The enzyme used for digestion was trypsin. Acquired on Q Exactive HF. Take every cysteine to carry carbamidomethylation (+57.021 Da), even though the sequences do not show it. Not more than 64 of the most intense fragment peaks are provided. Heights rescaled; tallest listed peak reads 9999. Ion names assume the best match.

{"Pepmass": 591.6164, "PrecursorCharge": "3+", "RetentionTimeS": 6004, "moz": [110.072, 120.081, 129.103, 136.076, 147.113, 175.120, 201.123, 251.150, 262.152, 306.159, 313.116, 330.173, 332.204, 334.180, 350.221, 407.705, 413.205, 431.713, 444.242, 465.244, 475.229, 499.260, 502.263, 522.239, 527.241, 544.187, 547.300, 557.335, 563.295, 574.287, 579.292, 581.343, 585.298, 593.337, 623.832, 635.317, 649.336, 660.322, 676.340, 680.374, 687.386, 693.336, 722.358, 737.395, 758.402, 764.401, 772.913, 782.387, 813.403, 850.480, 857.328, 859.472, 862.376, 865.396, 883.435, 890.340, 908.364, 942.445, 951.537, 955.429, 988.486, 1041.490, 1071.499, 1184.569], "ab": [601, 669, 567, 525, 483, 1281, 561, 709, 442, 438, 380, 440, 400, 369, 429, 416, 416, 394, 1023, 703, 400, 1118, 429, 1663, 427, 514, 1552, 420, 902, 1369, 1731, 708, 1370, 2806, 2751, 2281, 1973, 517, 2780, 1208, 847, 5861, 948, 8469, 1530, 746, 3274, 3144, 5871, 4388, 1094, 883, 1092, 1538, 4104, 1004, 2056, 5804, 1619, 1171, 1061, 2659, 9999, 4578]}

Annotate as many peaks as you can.
175.120 y1
306.159 y2
547.300 y4
676.340 y5
813.403 y6
942.445 y7
1071.499 y8
1184.569 y9
649.336 y10^2
527.241 y8-H2O^2
110.072 immonium H

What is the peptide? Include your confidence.
MQTDILEEHEQLMR (99%)

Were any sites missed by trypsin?
Zero.

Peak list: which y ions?
y1, y2, y4, y5, y6, y7, y8, y9 and y10.

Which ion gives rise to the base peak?
It is y8 at m/z 1071.499: the last 8 residues (EEHEQLMR), charge 1+.

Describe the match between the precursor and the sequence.
The calculated m/z is 591.6150, so the error is +2.3 ppm.